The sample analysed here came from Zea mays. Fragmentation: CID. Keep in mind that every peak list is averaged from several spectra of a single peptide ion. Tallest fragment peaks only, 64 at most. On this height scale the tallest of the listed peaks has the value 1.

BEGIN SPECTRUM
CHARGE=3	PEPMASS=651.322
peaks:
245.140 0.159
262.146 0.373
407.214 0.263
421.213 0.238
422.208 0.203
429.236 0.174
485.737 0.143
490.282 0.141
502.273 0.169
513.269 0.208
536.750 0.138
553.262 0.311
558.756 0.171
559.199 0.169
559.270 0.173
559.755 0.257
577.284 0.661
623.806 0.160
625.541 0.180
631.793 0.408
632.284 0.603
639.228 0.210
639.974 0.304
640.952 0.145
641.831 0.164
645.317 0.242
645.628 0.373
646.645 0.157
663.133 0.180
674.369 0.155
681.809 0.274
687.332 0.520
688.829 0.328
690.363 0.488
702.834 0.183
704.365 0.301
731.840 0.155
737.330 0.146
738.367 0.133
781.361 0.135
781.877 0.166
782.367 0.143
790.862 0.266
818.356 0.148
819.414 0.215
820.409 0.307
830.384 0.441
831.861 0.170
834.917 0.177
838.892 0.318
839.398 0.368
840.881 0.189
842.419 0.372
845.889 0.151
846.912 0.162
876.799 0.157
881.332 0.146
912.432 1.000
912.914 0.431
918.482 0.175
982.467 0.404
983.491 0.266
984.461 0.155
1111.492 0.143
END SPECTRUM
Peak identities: 262.146: y2; 577.284: y5; 690.363: y6; 819.414: y7; 982.467: y8; 1111.492: y9; 681.809: y11^2; 738.367: y12^2; 781.877: y13^2; 838.892: y14^2; 912.432: y15^2; 704.365: b6; 421.213: b7^2; 485.737: b8^2; 631.793: b10^2; 731.840: b12^2; 845.889: b14^2; 559.270: y5-H2O; 830.384: y14-NH3^2; 687.332: b6-NH3; 558.756: b9-NH3^2; 645.317: precursor-H2O^3; 645.628: precursor-NH3^3; 429.236: internal ISLD; 559.199: internal HEYE; 632.284: b10^2 isotope; 782.367: y13^2 isotope; 839.398: y14^2 isotope
Best match: KFNSLNHEYEISLDSR
Est. probability: 0.99
Alternative assignments: none
Formula: C85H130N24O29; Share of listed intensity explained: 55%; Residues the ladder does not order: L13-D14, S15-R16